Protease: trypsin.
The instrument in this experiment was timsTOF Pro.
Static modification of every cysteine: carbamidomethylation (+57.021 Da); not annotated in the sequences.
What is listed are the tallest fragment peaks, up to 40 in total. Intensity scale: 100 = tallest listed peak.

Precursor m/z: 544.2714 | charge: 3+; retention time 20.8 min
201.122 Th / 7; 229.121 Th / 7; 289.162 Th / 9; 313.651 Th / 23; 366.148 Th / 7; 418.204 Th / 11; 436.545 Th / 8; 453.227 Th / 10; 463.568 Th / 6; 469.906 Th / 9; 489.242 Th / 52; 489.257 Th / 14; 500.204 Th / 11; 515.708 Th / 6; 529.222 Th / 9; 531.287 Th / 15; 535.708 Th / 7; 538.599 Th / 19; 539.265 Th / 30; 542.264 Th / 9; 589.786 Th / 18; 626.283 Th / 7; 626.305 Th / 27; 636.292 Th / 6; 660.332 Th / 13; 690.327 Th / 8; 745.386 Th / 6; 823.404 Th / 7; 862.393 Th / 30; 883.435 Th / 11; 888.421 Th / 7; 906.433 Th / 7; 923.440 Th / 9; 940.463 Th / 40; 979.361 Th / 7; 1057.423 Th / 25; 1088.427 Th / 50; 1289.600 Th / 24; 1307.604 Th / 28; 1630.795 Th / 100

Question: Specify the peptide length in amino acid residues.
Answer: It has 15 residues.

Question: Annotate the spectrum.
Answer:
289.162 y2
418.204 y3
489.242 y4
626.305 y5
313.651 y5++
883.435 y8
940.463 y9
539.265 y10++
589.786 y11++
1307.604 y12
453.227 b4
906.433 b9
923.440 y9-NH3
1289.600 y12-H2O
888.421 b9-H2O
538.599 parent-NH3+++
1630.795 parent
201.122 int TV

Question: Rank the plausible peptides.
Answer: [-17.0265]-QIVETHGGTVHAENR
ID confidence: secure, 99%

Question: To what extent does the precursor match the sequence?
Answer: Compared with the calculated m/z (544.2693), the error amounts to +3.9 ppm.

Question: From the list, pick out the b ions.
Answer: b4 and b9.